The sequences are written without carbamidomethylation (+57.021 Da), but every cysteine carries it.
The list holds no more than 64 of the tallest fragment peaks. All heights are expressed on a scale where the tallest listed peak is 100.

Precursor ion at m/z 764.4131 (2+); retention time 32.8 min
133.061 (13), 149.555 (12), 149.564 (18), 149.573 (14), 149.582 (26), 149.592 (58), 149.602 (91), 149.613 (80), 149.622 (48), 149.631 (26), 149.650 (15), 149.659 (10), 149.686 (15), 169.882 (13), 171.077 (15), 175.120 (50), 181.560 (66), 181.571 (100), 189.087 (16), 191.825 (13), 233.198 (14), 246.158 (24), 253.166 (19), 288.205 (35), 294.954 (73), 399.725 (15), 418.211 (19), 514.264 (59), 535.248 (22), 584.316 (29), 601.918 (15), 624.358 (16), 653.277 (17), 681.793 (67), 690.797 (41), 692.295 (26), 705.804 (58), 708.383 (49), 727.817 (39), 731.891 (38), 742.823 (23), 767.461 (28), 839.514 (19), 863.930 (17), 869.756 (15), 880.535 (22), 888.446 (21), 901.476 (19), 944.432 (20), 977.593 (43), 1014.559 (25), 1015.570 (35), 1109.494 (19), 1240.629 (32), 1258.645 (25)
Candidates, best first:
* LREDIAK[+42.0106]ENELR	90%
PTMs: acetylation on K7 | Chemical formula: C64H110N20O23 | Calculated mass: 1526.8053 Da | Intensity explained: 15% | Backbone bonds with an ion: 5 of 11 | From protein: Rab guanine nucleotide exchange factor SEC2 (SEC2, P17065) | Location: 76-87 | Residues whose order the peaks leave open: L1-R2, E3-D4, A6-E10
Ion assignments:
175.120,y1
253.166,b2-NH3
288.205,y2
514.264,b4
901.476,y7
1014.559,y8
1240.629,b10
1258.645,y10

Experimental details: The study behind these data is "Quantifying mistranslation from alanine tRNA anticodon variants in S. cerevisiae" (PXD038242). The sample analysed here came from Saccharomyces cerevisiae. The study measures how much alanine is wrongly incorporated into yeast proteins when cells express one of 57 alanine tRNAs with altered anticodons. Each strain carries a single-copy plasmid with one tRNA variant under doxycycline induction, and the proteome is analysed by LC-MS/MS to detect substitutions of the codon-specified amino acid by alanine. Sample conditions: material: cells; medium: medium lacking leucine and uracil. enzyme=trypsin. Setup: Orbitrap Eclipse, HCD.